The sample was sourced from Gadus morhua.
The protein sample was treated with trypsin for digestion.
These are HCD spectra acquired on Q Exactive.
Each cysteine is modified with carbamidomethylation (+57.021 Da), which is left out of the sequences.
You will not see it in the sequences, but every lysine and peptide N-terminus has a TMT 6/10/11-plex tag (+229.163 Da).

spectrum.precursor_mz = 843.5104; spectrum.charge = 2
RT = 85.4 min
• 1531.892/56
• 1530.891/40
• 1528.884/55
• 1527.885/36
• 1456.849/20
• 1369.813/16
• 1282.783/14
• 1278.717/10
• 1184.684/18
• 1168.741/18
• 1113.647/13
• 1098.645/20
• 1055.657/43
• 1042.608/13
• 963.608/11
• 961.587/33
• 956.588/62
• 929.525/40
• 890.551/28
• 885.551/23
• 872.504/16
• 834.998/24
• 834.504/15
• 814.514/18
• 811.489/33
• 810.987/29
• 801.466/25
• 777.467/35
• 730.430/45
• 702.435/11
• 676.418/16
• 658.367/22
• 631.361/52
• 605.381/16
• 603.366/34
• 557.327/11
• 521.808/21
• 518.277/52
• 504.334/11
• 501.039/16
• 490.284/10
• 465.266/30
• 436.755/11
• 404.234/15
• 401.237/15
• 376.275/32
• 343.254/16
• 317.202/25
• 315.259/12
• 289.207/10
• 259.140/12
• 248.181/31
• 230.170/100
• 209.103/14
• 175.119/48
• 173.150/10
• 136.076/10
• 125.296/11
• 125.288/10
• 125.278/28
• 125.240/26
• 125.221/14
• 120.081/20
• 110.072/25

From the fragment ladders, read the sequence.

Charge 2+ and m/z 843.5104 put the neutral mass of the precursor at 1685.006 Da.

y-ion series, C-terminus onward, starting at 19.018 (water plus a proton):
y1 175.119: +156.101 = R
y 814.514: +639.395 = unidentified residues
y 885.551: +71.037 = A
y 956.588: +71.037 = A
y 1055.657: +99.069 = V
y 1168.741: +113.084 = L/I
y 1282.783: +114.042 = N
y 1369.813: +87.030 = S
Subtracting the last y ion from MH+: 316.20 = S with the terminal +229.16

The b series is read from the N-terminus and starts from a proton (1.007):
b1 317.202: +316.195 = S with the terminal +229.16
b2 404.234: +87.032 = S
b3 518.277: +114.043 = N
b4 631.361: +113.084 = L/I
b5 730.430: +99.069 = V
b6 801.466: +71.036 = A
b7 872.504: +71.038 = A
b8 929.525: +57.021 = G
b9 1042.608: +113.083 = L/I
b10 1113.647: +71.039 = A
b11 1184.684: +71.037 = A

The complement of y 175.119 lies 327.22 from b 1184.684: unidentified residues

Putting the steps together: SSNLVAAGLAA{327.22}R. This is not a full sequence. L stands for leucine or isoleucine, which have the same mass.

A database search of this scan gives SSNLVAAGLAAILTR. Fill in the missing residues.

Gap 327.22 -> ILT (327.216)
Whole peptide: calculated 1685.004 Da, measured 1685.006.

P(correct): 0.99
Peak annotations:
- y1, 175.119
- intact tag, 230.170
- y2-NH3, 259.140
- a1, 289.207
- b1, 317.202
- b2, 404.234
- a3, 490.284
- b3, 518.277
- a4, 603.366
- b4, 631.361
- a5, 702.435
- b5, 730.430
- b6, 801.466
- y8, 814.514
- prec-H2O^2, 834.504
- prec-NH3^2, 834.998
- b7, 872.504
- y9, 885.551
- b8, 929.525
- y10, 956.588
- b9, 1042.608
- y11, 1055.657
- b10, 1113.647
- y12, 1168.741
- b11, 1184.684
- y13, 1282.783
- y14, 1369.813